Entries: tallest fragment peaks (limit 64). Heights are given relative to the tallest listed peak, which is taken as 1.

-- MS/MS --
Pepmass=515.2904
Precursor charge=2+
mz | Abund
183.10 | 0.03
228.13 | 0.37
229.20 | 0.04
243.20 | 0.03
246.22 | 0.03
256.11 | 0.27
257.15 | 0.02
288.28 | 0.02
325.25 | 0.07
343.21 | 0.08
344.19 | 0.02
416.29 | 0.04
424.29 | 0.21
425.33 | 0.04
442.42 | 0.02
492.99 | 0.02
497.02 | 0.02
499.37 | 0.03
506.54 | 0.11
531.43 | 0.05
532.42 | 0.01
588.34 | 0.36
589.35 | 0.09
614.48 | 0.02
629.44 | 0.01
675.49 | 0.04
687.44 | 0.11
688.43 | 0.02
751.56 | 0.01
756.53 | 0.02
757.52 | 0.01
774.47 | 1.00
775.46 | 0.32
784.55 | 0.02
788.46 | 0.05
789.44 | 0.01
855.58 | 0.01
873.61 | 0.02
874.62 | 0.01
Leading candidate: [Carbamidomethyl]-VVSVGDGIAR
Match probability: 80%
Alternatives: nothing close
Measured neutral mass: 1028.566 Da
Assignments: 246.22 is y2+, 416.29 is y4+, 531.43 is y5+, 588.34 is y6+, 687.44 is y7+, 774.47 is y8+, 256.11 is b2+, 343.21 is b3+, 499.37 is b5+, 784.55 is b8+, 325.25 is b3-H2O+, 424.29 is b4-H2O+, 228.13 is a2+, 506.54 is p-H2O++, 532.42 is y5+ 13C, 589.35 is y6+ 13C, 688.43 is y7+ 13C, 775.46 is y8+ 13C

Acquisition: Source species: Populus tremula x Populus alba. Sample conditions: strain: INRA 717-1B4; material: leaf; extract: chitin bead affinity pull-down, SDS-PAGE gel slice in-gel tryptic digest. enzyme=trypsin. Data were collected on LTQ Orbitrap Velos. Fragment tolerance: 0.5 m/z.